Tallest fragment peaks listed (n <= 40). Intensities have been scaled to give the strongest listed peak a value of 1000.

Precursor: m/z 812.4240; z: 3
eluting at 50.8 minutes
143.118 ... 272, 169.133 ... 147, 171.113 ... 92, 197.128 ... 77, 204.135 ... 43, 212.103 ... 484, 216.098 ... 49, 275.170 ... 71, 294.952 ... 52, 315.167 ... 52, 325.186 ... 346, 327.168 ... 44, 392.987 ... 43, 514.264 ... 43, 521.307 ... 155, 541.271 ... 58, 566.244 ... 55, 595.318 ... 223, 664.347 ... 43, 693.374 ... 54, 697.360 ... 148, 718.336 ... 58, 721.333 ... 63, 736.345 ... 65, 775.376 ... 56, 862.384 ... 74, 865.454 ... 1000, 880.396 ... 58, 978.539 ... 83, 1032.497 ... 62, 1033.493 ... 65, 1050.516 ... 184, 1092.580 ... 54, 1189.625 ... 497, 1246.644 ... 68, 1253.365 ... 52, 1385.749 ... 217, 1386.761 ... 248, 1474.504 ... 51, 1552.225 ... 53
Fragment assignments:
| m/z | ion |
|---|---|
| 204.135 | y2 +GK |
| 275.170 | y3 +A |
| 541.271 | y5 +HE |
| 697.360 | y7 +GV |
| 865.454 | y9 +PA |
| 978.539 | y10 +L |
| 1092.580 | y11 +N |
| 1189.625 | y12 +P |
| 595.318 | y12++ |
| 1385.749 | y14 +PV |
| 693.374 | y14++ |
| 171.113 | b2 +GL |
| 736.345 | b7 |
| 1050.516 | b10 +SQV |
| 1246.644 | b12 +PV |
| 327.168 | b4-H2O |
| 718.336 | b7-H2O |
| 1032.497 | b10-H2O |
| 1033.493 | b10-NH3 |
| 143.118 | a2 |
| 169.133 | int. VP-CO |
| 197.128 | int. VP |
| 212.103 | int. PN |
| 216.098 | int. SQ |
| 315.167 | int. SQV |
| 325.186 | int. QVP |
| 521.307 | int. PVPNL |
| 1386.761 | y14 isotope |
Proposed peptide: GLSSYDLSQVPVPNLPAGVHEAGK, probability 90%
Intensity explained: 88%
Backbone bonds with an ion: 11 of 23
Source protein: Aryl hydrocarbon receptor nuclear translocator 2 (ARNT2, Q9HBZ2)
Position in protein: 455-478
Species: Homo sapiens
Order not shown by the fragments: G1-L2, S3-L7, S8-V10, P11-V12, P16-A17, G18-V19, H20-E21, G23-K24

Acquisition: Species: Homo sapiens. MS2 fragmentation method: HCD.